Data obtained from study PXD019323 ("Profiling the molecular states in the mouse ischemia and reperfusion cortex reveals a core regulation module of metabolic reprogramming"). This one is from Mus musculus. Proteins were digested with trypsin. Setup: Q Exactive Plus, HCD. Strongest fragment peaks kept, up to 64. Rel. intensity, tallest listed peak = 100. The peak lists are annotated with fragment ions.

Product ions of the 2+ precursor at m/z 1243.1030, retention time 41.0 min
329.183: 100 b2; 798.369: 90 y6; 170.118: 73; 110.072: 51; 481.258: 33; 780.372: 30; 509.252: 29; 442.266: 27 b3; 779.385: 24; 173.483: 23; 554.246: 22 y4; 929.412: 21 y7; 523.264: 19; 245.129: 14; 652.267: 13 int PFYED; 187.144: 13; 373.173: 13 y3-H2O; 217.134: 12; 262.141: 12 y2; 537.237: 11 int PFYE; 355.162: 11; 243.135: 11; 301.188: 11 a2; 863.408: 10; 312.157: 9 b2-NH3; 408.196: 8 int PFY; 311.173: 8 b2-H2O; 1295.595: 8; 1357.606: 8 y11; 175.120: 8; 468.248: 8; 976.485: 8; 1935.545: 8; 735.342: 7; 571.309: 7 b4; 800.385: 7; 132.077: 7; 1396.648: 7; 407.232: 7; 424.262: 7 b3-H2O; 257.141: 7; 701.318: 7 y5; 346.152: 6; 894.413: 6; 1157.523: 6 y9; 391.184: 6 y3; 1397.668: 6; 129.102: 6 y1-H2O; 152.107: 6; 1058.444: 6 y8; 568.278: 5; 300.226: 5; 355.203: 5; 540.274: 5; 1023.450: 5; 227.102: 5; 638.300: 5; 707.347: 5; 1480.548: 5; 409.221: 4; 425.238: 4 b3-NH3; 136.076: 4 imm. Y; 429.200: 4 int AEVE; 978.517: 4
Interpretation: NK(hib)LEGAGSATIAEVEMPFYEDK (very likely, 90%)
Elemental formula: C109H169N25O39S; Monoisotopic mass: 2484.1730 Da; Precursor mass error: +7.4 ppm; Matched intensity: 44%; Backbone bonds with an ion: 12 of 21; Protein's organism: Mus musculus